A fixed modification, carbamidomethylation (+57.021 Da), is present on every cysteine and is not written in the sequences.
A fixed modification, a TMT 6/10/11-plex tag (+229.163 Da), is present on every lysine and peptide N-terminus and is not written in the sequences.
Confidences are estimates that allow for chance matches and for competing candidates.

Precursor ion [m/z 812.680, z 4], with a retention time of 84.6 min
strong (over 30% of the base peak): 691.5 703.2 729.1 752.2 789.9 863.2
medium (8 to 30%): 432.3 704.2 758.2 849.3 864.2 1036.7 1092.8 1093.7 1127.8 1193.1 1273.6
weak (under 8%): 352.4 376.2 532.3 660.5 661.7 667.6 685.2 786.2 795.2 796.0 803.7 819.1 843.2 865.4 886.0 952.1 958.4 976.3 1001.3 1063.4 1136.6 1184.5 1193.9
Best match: AGKYEQAIQCYTEAISLCPTEK (confidence 90%)
Formula: C134[13C]12H234N31[15N]3O44S2 | Calculated monoisotopic mass: 3246.6873 Da | Backbone bonds with an ion: 8 of 21 | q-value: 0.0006 | Neutral mass: 3246.691 Da | Order taken from the database: A1-I8, Q9-Y11, T12-A14, P19-E21
Annotation: 376.2 [y1+], 432.3 [y5++], 532.3 [y7++], 660.5 [b8++], 685.2 [y4-H2O+], 703.2 [y4+], 704.2 [y4+ iso1], 863.2 [y5+], 864.2 [y5+ iso1], 886.0 [b11++], 976.3 [y6+], 1036.7 [b14++], 1063.4 [y7+], 1092.8 [b15++], 1127.8 [b16-H2O++ or b16-NH3++], 1136.6 [b16++], 1193.1 [b17++], 1273.6 [b18++]

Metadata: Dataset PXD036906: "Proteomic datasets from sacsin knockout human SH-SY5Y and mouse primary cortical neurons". Sample source (organism): Mus musculus. Proteins were cut into peptides with trypsin. Fragmentation used: CID. Fragment tolerance: 0.5 m/z.